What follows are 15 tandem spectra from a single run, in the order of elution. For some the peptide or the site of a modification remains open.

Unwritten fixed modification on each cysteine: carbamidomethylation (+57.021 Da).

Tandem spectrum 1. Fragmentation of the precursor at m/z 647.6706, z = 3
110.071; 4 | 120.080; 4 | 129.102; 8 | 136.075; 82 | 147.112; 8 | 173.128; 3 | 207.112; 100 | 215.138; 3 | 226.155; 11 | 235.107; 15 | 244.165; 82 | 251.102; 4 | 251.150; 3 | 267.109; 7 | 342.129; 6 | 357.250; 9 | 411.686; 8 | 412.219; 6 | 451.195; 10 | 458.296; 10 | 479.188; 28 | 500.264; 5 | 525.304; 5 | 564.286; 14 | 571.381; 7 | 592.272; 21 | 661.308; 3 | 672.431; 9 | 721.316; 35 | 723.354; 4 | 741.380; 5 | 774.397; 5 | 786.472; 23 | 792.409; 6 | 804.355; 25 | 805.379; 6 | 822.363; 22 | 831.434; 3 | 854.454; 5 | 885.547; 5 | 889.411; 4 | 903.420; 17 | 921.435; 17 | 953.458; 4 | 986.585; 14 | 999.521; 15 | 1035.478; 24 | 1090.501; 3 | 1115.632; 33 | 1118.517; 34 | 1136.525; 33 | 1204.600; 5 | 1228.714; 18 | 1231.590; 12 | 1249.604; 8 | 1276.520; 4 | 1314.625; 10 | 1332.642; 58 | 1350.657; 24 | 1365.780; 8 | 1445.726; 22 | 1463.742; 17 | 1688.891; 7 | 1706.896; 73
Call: AYPDEHIETVNTLTIPK
Conf.: very strong
Precursor error: +0.4 ppm
Explained peaks: 110.071 (immonium H), 129.102 (y1-H2O), 136.075 (immonium Y), 147.112 (y1), 207.112 (a2), 215.138 (internal TL), 226.155 (y2-H2O), 235.107 (b2), 244.165 (y2), 251.150 (internal HI), 267.109 (internal EH), 342.129 (internal PDE), 357.250 (y3), 458.296 (y4), 479.188 (internal PDEH), 571.381 (y5), 592.272 (internal PDEHI), 672.431 (y6), 721.316 (internal PDEHIE), 786.472 (y7), 885.547 (y8), 986.585 (y9), 1115.632 (y10), 1228.714 (y11), 1365.780 (y12), 1688.891 (y15-H2O), 1706.896 (y15)

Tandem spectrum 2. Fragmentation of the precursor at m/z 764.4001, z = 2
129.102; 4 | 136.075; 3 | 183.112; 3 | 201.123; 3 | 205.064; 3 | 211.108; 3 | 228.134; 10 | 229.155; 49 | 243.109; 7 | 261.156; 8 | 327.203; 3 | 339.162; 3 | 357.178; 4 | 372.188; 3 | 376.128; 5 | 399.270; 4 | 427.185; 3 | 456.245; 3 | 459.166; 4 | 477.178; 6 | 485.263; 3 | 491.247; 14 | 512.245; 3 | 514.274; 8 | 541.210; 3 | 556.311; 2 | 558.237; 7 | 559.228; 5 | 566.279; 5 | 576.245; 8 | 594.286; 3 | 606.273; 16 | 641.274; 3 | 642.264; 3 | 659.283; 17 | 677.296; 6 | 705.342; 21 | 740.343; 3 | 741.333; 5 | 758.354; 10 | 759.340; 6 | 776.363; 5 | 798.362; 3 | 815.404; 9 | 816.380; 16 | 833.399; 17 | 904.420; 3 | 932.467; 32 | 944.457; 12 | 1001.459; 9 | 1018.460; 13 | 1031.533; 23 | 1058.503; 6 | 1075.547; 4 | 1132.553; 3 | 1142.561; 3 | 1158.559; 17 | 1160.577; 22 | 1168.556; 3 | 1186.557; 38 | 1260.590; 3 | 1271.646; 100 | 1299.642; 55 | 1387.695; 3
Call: SGGGVRPGFEGGQLPL
Conf.: strong
Precursor error: +1.0 ppm
Explained peaks: 229.155 (y2), 243.109 (internal GGQ), 514.274 (b6), 944.457 (b10), 1058.503 (b12), 1158.559 (a13), 1168.556 (b13-H2O), 1186.557 (b13), 1271.646 (a14), 1299.642 (b14)

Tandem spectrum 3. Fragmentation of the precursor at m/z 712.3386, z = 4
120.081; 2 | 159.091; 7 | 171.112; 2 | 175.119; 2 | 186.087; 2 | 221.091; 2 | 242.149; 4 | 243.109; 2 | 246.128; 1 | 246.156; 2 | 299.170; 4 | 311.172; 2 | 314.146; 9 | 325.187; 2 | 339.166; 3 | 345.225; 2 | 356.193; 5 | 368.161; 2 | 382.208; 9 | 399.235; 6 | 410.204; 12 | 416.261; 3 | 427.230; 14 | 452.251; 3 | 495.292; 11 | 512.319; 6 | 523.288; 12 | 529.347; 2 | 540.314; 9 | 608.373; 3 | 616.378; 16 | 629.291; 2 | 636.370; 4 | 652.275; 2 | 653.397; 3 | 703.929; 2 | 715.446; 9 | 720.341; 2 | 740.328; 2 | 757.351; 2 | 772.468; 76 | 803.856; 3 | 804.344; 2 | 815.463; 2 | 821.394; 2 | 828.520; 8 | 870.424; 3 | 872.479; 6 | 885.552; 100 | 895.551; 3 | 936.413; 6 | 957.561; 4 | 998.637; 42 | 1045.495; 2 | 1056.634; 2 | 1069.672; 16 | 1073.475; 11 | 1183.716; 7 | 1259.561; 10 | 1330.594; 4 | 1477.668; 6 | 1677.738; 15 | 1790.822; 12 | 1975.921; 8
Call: IQDSNAQLWLAEFAWHDTSSAHYR
Conf.: very strong
Precursor error: +1.6 ppm
Explained peaks: 120.081 (immonium F), 159.091 (immonium W), 175.119 (y1), 242.149 (b2), 339.166 (b3-H2O), 629.291 (b6), 720.341 (y6), 740.328 (b7-NH3), 757.351 (b7), 803.856 (y13 2+), 821.394 (y7), 870.424 (b8), 936.413 (y8), 1045.495 (y17 2+), 1073.475 (y9), 1259.561 (y10), 1330.594 (y11), 1477.668 (y12), 1677.738 (y14), 1790.822 (y15)

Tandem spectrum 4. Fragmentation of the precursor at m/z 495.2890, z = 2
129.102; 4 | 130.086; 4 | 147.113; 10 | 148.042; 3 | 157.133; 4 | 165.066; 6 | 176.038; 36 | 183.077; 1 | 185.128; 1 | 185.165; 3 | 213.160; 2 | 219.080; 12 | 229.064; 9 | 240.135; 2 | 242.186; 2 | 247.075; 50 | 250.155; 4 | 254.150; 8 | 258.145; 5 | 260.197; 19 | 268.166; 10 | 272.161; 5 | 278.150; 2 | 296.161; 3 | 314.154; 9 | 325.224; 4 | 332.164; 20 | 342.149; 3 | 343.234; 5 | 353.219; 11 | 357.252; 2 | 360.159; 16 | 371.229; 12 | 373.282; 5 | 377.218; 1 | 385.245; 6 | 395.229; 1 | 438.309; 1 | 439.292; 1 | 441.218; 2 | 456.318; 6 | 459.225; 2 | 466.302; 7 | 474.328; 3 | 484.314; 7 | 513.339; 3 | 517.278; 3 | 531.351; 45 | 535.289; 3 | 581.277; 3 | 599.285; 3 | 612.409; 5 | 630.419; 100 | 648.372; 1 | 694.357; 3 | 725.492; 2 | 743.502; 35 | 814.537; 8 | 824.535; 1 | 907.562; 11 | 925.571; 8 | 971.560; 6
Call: [Formyl]-M[Oxidation]AIVGTIIK
Conf.: strong
Precursor error: +0.7 ppm
Explained peaks: 129.102 (y1-H2O), 130.086 (y1-NH3), 147.113 (y1), 148.042 (a1), 157.133 (internal AI-CO), 176.038 (b1), 183.077 (b2-CH4SO), 185.128 (internal AI), 185.165 (internal IV-CO), 213.160 (internal IV), 219.080 (a2), 229.064 (b2-H2O), 240.135 (internal VGT-H2O), 242.186 (y2-H2O), 247.075 (b2), 254.150 (internal GTI-H2O), 258.145 (internal VGT), 260.197 (y2), 272.161 (internal GTI), 296.161 (b3-CH4SO), 332.164 (a3), 342.149 (b3-H2O), 360.159 (b3), 371.229 (internal IVGT), 373.282 (y3), 385.245 (internal GTII), 395.229 (b4-CH4SO), 441.218 (b4-H2O), 456.318 (y4-H2O), 459.225 (b4), 474.328 (y4), 513.339 (y5-H2O), 531.351 (y5), 599.285 (b6-H2O), 612.409 (y6-H2O), 630.419 (y6), 725.492 (y7-H2O), 743.502 (y7), 814.537 (y8)

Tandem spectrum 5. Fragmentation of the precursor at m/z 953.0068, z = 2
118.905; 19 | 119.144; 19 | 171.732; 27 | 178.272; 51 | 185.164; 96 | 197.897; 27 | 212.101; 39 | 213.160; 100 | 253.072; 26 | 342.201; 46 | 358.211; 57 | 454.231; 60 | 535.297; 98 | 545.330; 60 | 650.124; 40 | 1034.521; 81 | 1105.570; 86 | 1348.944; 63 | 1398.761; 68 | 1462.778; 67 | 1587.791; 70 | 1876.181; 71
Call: VIETPFIAGVAM[Oxidation]N[Deamidated]GIEVK
Conf.: strong
Precursor error: +1.3 ppm
Explained peaks: 185.164 (a2), 213.160 (b2), 342.201 (b3), 358.211 (internal PFI), 545.330 (y5), 1034.521 (y10), 1105.570 (y11), 1398.761 (y14-CH4SO), 1462.778 (y14)

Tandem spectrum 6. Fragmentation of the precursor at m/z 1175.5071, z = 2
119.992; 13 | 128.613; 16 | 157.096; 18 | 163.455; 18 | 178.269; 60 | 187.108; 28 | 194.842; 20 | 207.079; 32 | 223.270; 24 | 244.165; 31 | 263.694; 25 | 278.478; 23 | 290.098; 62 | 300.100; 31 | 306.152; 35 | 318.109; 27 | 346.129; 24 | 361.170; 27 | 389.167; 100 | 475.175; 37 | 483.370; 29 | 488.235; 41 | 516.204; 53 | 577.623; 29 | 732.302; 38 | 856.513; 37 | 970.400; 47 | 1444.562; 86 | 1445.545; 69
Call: NASNESFGYTEDEIVSSDVVGM
Conf.: weak
Explained peaks: 207.079 (y2), 306.152 (y3), 346.129 (internal TED), 389.167 (internal VSSD), 475.175 (internal TEDE), 516.204 (b5), 732.302 (b7-H2O), 970.400 (b9), 1444.562 (b13)

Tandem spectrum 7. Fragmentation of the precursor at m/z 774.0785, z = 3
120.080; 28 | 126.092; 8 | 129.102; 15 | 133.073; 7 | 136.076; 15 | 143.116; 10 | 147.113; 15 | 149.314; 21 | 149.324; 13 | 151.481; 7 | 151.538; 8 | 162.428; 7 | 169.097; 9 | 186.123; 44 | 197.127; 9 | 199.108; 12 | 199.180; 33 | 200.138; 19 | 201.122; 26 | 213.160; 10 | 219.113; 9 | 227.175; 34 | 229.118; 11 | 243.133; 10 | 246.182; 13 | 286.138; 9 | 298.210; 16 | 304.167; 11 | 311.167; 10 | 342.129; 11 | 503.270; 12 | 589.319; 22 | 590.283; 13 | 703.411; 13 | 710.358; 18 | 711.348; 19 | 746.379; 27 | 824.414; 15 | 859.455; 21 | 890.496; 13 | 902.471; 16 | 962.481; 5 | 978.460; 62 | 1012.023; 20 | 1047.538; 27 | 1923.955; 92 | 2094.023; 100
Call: ILAVGGNPVGTLTECLEQSIVK plus a sodium ion in place of a proton (+21.982 Da), site not determined
Conf.: weak
Explained peaks: 129.102 (y1-H2O), 147.113 (y1), 199.180 (a2), 227.175 (b2), 246.182 (y2), 298.210 (b3), 703.411 (y6), 962.481 (y18 2+), 1012.023 (y19 2+), 1047.538 (y20 2+), 1923.955 (y18), 2094.023 (y20)

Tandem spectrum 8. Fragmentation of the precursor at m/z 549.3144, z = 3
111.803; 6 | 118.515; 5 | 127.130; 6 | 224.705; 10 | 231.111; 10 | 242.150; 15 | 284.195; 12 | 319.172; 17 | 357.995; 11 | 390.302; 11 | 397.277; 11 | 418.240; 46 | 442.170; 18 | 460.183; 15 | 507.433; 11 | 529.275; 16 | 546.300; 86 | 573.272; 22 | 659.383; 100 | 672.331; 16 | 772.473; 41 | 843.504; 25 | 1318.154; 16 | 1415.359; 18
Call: EFNSLVLAILQVSGR
Conf.: strong
Precursor error: +0.9 ppm
Explained peaks: 242.150 (internal LQ), 284.195 (internal VLA), 319.172 (y3), 418.240 (y4), 460.183 (b4-H2O), 529.275 (y5-NH3), 546.300 (y5), 573.272 (b5-H2O), 659.383 (y6), 672.331 (b6-H2O), 772.473 (y7), 843.504 (y8)

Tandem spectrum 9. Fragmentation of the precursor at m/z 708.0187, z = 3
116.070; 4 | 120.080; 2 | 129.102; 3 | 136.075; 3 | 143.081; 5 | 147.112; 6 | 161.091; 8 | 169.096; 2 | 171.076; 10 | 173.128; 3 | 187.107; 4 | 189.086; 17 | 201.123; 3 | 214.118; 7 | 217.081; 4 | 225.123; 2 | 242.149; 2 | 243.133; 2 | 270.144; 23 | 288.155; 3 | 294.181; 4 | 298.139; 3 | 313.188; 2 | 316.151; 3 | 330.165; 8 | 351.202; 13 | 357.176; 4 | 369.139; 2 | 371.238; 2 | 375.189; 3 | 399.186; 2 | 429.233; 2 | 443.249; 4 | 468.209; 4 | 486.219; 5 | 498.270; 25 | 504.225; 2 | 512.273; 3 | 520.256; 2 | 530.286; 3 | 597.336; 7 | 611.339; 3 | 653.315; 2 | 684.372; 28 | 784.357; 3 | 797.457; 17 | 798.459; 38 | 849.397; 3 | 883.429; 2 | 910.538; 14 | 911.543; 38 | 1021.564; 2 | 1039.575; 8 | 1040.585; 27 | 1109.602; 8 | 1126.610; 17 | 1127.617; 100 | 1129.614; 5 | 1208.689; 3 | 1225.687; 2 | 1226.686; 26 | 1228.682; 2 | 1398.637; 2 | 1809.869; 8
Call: VNVIEGIYESLVMDEYVK plus a sodium ion in place of a proton (+21.982 Da), site not determined
Conf.: weak
Explained peaks: 129.102 (y1-H2O), 136.075 (immonium Y), 147.112 (y1), 214.118 (b2), 313.188 (b3), 653.315 (y5), 784.357 (y6), 883.429 (y7), 1809.869 (y15)

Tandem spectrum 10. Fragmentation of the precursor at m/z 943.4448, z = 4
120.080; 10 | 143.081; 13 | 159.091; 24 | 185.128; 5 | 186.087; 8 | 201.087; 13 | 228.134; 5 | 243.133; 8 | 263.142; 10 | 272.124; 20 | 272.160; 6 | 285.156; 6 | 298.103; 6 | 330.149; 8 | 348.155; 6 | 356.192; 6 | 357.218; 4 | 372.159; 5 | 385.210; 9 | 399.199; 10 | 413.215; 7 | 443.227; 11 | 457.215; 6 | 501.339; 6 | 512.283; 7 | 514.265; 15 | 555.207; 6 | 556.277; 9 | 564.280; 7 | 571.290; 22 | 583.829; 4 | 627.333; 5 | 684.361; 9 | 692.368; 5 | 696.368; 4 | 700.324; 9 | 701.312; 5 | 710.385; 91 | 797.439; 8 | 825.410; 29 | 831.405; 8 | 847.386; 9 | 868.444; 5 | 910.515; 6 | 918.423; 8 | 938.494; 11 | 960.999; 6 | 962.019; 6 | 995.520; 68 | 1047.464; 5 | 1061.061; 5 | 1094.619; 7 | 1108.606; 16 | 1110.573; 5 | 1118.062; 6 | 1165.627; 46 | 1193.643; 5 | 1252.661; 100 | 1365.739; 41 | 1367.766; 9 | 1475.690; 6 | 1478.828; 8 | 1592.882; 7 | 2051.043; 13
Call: AAELEGEFAEMN[Deamidated]GWNAEADAANLLSGLGIDPTLHDK
Conf.: strong
Precursor error: +2.2 ppm
Explained peaks: 120.080 (immonium F), 143.081 (b2), 159.091 (immonium W), 186.087 (internal NA), 201.087 (internal AE), 228.134 (internal NL), 243.133 (internal EL), 272.124 (b3), 348.155 (internal EFA), 385.210 (b4), 399.199 (y3), 413.215 (y7 2+), 512.283 (y4), 564.280 (internal PTLHD), 692.368 (y6-H2O), 700.324 (b7), 710.385 (y6), 825.410 (y7), 847.386 (b8), 918.423 (b9), 938.494 (y8), 960.999 (y19 2+), 995.520 (y9), 1047.464 (b10), 1061.061 (y21 2+), 1108.606 (y10), 1118.062 (y22 2+), 1165.627 (y11), 1252.661 (y12), 1365.739 (y13), 1478.828 (y14), 1592.882 (y15)

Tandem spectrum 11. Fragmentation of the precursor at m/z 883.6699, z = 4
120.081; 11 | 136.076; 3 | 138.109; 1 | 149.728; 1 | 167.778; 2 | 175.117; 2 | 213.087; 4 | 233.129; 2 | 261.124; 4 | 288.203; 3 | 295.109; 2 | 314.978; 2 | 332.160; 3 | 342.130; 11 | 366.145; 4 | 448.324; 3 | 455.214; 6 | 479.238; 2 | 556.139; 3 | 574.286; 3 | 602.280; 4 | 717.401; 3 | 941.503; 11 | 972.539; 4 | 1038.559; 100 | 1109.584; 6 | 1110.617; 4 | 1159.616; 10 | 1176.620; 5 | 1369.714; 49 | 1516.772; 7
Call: M[Oxidation]FASSLDAMFNDLTPDEIFPYAPPQGIEELR via the M+1 peak
Conf.: strong
Explained peaks: 120.081 (immonium F), 136.076 (immonium Y), 175.117 (y1), 213.087 (internal PD), 233.129 (internal PY-CO), 261.124 (internal PY), 288.203 (y2), 295.109 (b2), 332.160 (internal PYA), 342.130 (internal PDE), 366.145 (b3), 455.214 (internal PDEI), 602.280 (internal PDEIF), 941.503 (y8), 1038.559 (y9), 1109.584 (y10), 1369.714 (y12), 1516.772 (y13)

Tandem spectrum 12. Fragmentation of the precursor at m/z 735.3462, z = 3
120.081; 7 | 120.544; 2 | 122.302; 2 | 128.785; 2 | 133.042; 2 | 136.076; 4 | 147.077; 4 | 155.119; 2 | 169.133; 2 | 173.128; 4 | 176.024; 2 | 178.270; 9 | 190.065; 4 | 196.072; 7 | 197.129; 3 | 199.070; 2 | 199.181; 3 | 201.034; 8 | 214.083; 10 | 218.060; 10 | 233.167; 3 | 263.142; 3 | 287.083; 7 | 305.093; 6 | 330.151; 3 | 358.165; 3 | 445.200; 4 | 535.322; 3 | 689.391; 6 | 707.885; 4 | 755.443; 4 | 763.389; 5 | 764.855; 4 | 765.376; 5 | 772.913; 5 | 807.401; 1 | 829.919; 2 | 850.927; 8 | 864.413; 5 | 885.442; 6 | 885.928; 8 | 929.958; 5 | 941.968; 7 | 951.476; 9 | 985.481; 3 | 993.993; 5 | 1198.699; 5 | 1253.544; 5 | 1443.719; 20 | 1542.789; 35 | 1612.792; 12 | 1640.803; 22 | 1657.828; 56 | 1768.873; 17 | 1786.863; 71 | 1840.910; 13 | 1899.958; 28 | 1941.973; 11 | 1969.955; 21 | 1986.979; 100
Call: unknown

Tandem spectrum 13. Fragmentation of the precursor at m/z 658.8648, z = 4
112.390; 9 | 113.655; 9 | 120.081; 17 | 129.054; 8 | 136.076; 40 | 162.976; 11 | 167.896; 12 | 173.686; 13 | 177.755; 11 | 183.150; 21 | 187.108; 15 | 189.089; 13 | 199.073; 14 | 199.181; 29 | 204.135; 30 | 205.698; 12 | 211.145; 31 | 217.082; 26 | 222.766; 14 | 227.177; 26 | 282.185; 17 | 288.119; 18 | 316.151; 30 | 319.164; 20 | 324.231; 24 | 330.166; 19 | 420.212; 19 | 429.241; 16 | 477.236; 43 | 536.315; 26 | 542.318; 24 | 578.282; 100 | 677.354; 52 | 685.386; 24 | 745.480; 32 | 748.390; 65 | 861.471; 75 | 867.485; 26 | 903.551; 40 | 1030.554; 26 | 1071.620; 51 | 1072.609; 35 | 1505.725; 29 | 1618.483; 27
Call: ILTEVELSYLISEAPIIAVTGTN[Deamidated]GK
Conf.: strong
Precursor error: +1.6 ppm
Explained peaks: 136.076 (immonium Y), 183.150 (internal PI-CO), 187.108 (y2-NH3), 189.089 (internal SE-CO), 199.073 (internal SE-H2O), 199.181 (a2), 204.135 (y2), 211.145 (internal PI), 217.082 (internal SE), 227.177 (b2), 282.185 (internal API), 288.119 (internal SEA), 319.164 (y3), 324.231 (internal PII), 330.166 (internal TEV), 420.212 (y4), 429.241 (internal VELS), 477.236 (y5), 536.315 (y11 2+), 578.282 (y6), 677.354 (y7), 685.386 (b6), 748.390 (y8), 861.471 (y9), 867.485 (b8-H2O), 1030.554 (b9-H2O), 1071.620 (y11)

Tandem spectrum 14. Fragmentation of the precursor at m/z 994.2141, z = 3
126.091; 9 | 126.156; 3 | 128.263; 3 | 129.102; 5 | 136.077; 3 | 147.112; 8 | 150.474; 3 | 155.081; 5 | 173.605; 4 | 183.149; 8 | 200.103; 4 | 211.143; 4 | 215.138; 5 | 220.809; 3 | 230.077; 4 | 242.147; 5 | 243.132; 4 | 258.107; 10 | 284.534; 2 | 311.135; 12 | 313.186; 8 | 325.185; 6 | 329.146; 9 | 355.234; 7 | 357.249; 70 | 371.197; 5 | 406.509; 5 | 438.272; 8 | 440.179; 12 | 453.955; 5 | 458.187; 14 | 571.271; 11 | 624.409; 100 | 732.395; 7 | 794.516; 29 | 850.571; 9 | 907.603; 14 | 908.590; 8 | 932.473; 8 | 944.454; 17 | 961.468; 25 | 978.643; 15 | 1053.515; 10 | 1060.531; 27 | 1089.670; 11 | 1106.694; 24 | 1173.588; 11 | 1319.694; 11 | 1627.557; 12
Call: EAQEIYNIVLEAETSAIQAIK[Acetyl]PGIPLK
Conf.: weak
Explained peaks: 126.091 (immonium K(ac)-NH3), 129.102 (y1-H2O), 136.077 (immonium Y), 147.112 (y1), 155.081 (internal PG), 183.149 (internal IP-CO), 200.103 (internal AQ), 211.143 (internal IP), 215.138 (internal EI-CO), 243.132 (internal EI), 258.107 (internal QE), 311.135 (b3-H2O), 313.186 (internal AIQ), 325.185 (internal K[Acetyl]PG), 329.146 (b3), 355.234 (internal AIK[Acetyl]), 357.249 (y3), 438.272 (internal IK[Acetyl]PG), 440.179 (b4-H2O), 458.187 (b4), 571.271 (b5), 624.409 (y6), 794.516 (y7), 907.603 (y8), 961.468 (b8), 978.643 (y9), 1060.531 (b9), 1089.670 (y10-NH3), 1106.694 (y10)

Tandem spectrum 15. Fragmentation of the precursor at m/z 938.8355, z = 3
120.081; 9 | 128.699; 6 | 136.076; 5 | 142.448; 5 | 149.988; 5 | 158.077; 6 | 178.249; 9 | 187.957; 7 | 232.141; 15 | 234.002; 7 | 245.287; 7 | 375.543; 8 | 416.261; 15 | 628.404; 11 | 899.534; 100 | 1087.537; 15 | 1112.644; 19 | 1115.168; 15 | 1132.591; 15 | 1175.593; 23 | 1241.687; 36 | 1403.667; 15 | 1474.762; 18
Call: IGIGSIFTADEALDAVENVGVDLVAIGR
Conf.: strong
Precursor error: +1.3 ppm
Explained peaks: 120.081 (immonium F), 232.141 (y2), 416.261 (y4), 899.534 (y9), 1112.644 (y11), 1175.593 (b12), 1241.687 (y12), 1474.762 (b15)

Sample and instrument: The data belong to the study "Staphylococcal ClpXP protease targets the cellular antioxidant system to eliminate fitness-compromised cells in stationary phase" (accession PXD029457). Taxonomy: Staphylococcus aureus. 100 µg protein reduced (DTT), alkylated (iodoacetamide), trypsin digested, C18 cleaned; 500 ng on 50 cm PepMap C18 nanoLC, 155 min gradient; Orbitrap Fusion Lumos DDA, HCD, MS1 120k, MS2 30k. The proteins underwent trypsin digestion. The measurements were made on Orbitrap Fusion Lumos.